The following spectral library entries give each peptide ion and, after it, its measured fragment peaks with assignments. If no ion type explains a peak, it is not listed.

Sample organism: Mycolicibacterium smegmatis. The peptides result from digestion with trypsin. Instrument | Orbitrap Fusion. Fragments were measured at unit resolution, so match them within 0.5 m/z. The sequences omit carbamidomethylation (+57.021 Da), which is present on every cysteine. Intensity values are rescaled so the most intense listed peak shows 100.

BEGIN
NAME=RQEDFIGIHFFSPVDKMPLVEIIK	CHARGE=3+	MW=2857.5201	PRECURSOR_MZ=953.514
#Mass Relative ion
129.10 20 a(1) or y(1)-H2O
147.03 17 y(1)
260.11 32 y(2)
285.06 14 b(2)
373.18 13 y(3)
414.16 10 b(3)
529.23 21 b(4)
549.00 100 b(9)²⁺
601.26 12 y(5)
622.58 43 b(10)²⁺
691.50 18 y(12)²⁺
696.22 41 b(11)²⁺
739.45 21 b(12)²⁺
811.65 14 y(7)
895.19 27 b(15)²⁺
959.61 60 b(8)
960.44 31 b(8)+i
1024.69 15 b(17)²⁺
1070.62 18 y(9)
1096.65 17 b(9)
1097.63 15 b(9)+i
1243.69 19 b(10) or b(21)²⁺
1381.79 12 y(12)
1382.89 10 y(12)+i
END
Match probability: 0.99

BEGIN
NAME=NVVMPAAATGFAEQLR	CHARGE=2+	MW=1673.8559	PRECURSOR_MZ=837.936
#Mass Relative ion
175.15 45 y(1)
214.16 77 b(2)
313.21 93 b(3)
616.31 19 y(5) or y(12)²⁺
820.47 22 y(7)
921.47 13 y(8)
992.58 24 y(9)
1042.49 11 b(11)-NH3
1113.54 15 b(12)-NH3
1134.53 13 y(11)
1231.64 100 y(12)
1232.63 36 y(12)+i
1362.71 15 y(13)
1363.72 8 y(13)+i
END
Match probability: 0.99

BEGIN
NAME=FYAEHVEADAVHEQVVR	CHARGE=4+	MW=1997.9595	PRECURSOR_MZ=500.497
#Mass Relative ion
120.20 88 imm. F
136.08 100 imm. Y
158.07 14 y(1)-NH3
175.08 49 y(1)
274.18 20 y(2)
283.24 61 a(2)
311.04 18 b(2)
469.41 33 y(8)²⁺
483.26 29 y(4)-H2O or a(4)
497.06 65 y(13)³⁺
527.01 23 y(9)²⁺
562.52 21 y(10)²⁺
627.18 30 y(11)²⁺
630.39 71 y(5)
631.32 29 y(5)+i
648.23 24 b(5)
676.53 35 y(12)²⁺
767.44 82 y(6)
866.61 19 y(7)
937.52 11 y(8)
1123.64 8 y(10)
END
Match probability: 0.99

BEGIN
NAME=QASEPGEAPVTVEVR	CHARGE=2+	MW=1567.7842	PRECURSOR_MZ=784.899
#Mass Relative ion
157.08 4 y(1)-H2O
172.08 13 a(2)
175.16 16 y(1)
182.07 13 b(2)-H2O
200.17 24 b(2)
269.08 11 b(3)-H2O
274.16 13 y(2)
287.20 9 b(3)
398.12 22 b(4)-H2O
403.22 5 y(3)
416.15 6 b(4)
577.41 21 y(11)²⁺
603.29 8 y(5)
775.86 18 parent-H2O²⁺
799.48 44 y(7)
800.42 9 y(7)+i
870.51 19 y(8)
871.41 5 y(8)+i
999.58 4 y(9)
1056.58 14 y(10)
1057.51 6 y(10)+i
1153.64 100 y(11)
1154.69 42 y(11)+i
1282.64 4 y(12)
1283.64 4 y(12)+i
1369.83 8 y(13)
END
Match probability: 0.99